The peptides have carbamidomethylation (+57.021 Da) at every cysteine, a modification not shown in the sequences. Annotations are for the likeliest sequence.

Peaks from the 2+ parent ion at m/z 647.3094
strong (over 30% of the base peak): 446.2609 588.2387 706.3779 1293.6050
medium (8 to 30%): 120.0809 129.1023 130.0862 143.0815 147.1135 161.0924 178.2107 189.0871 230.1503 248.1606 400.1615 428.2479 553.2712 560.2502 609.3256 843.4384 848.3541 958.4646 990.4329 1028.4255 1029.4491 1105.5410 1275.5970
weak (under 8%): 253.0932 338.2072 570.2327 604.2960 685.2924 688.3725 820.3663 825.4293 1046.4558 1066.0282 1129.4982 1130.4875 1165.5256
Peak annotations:
  147.1135 y1
  248.1606 y2
  446.2609 y4
  609.3256 y5
  706.3779 y6
  843.4384 y7
  958.4646 y8
  1105.5410 y9
  553.2712 y9 2+
  189.0871 b2
  588.2387 b5
  685.2924 b6
  848.3541 b7
  1046.4558 b9
  129.1023 y1-H2O
  130.0862 y1-NH3
  230.1503 y2-H2O
  428.2479 y4-H2O
  688.3725 y6-H2O
  825.4293 y7-H2O
  570.2327 b5-H2O
  1129.4982 b10-H2O
  161.0924 a2
  560.2502 a5
  820.3663 a7
  1293.6050 prec
  253.0932 internal-DH
  400.1615 internal-FDH
  120.0809 immonium F
Top hit: STFDHPYPTTK
Chance of being right: 99%
Also possible: none close
PTMs: none | Elemental formula: C59H84N14O19 | Theoretical neutral mass: 1292.6037 Da | Precursor mass error: +0.4 ppm | Explained intensity: 85% | Backbone bonds with an ion: 8 of 10 | Measured neutral mass: 1292.604 Da

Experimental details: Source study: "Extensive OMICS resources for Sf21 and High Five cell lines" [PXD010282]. Species listed for the study: Spodoptera frugiperda and Trichoplusia ni. Recorded for this sample: strain: High Five; material: cells; extract: tryptic peptides, high pH reversed-phase prefractionated; method: MaxQuant Andromeda peak list, HCD FTMS. enzyme=trypsin. Fragment peaks have been charge-reduced to 1+ wherever their charge could be determined.